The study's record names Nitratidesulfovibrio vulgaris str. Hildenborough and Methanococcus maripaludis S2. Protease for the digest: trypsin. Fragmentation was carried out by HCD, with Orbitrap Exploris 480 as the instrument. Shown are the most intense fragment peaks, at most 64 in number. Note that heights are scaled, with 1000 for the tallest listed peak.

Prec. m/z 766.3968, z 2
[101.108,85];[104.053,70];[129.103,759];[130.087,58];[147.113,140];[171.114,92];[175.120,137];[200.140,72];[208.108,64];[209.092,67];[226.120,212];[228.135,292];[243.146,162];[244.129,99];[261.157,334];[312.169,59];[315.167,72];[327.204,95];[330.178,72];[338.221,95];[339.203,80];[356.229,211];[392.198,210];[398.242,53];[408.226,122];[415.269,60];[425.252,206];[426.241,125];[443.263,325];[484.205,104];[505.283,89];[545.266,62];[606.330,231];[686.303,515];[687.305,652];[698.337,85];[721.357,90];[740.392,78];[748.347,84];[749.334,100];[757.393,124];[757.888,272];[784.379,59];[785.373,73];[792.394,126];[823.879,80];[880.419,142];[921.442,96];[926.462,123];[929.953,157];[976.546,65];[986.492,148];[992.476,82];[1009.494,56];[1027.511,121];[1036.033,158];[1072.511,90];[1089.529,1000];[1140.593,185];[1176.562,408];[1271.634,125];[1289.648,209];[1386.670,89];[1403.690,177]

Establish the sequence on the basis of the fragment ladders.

Neutral mass 1530.779 Da (precursor m/z 766.3968, 2+).

y series read C-terminus first; origin at water plus a proton (19.018):
y1 147.113: +128.095 = K
y2 261.157: +114.044 = N
y3 392.198: +131.041 = M
y4 505.283: +113.085 = L/I
y5 606.330: +101.047 = T
y6 721.357: +115.027 = D
y7 792.394: +71.037 = A
y8 921.442: +129.048 = E
y9 992.476: +71.034 = A
y10 1089.529: +97.053 = P
y11 1176.562: +87.033 = S
y12 1289.648: +113.086 = L/I
y13 1403.690: +114.042 = N
Gap between the last y ion and the whole peptide (MH+): 128.10 = K

b series, read from the N-terminus, starting from a proton (1.007):
b2 243.146: +242.139 = a gap that fits E + L/I, or K + N (order open)
b3 356.229: +113.083 = L/I
b4 443.263: +87.034 = S
b? 740.392: +297.129 = an unread stretch
b? 926.462: +186.070 = a gap that fits W, or A + D, or E + G (order open)
b? 1027.511: +101.049 = T
b? 1140.593: +113.082 = L/I
b? 1271.634: +131.041 = M
Difference between MH+ less water and the last b ion: 242.14 = a gap that fits E + L/I, or K + N (order open)

KNLSPAEADTLMNK matches; calculated mass 1530.771 Da. Caveat: nothing in these steps tells L from I.

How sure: 99%
Matched peaks: 147.113 is y(1) | 261.157 is y(2) | 392.198 is y(3) | 505.283 is y(4) | 606.330 is y(5) | 721.357 is y(6) | 792.394 is y(7) | 921.442 is y(8) | 992.476 is y(9) | 1089.529 is y(10) | 545.266 is y(10) 2+ | 1176.562 is y(11) | 1289.648 is y(12) | 1403.690 is y(13) | 243.146 is b(2) | 356.229 is b(3) | 443.263 is b(4) | 740.392 is b(7) | 926.462 is b(9) | 1027.511 is b(10) | 1140.593 is b(11) | 1271.634 is b(12) | 129.103 is y(1)-H2O | 130.087 is y(1)-NH3 | 244.129 is y(2)-NH3 | 1072.511 is y(10)-NH3 | 1386.670 is y(13)-NH3 | 226.120 is b(2)-NH3 | 338.221 is b(3)-H2O | 339.203 is b(3)-NH3 | 425.252 is b(4)-H2O | 426.241 is b(4)-NH3 | 1009.494 is b(10)-H2O | 101.108 is a(1) | 415.269 is a(4) | 757.393 is prec-H2O 2+ | 757.888 is prec-NH3 2+ | 200.140 is int(NL-CO) | 228.135 is int(NL) | 315.167 is int(NLS) | 484.205 is int(PAEAD) | 104.053 is imm. M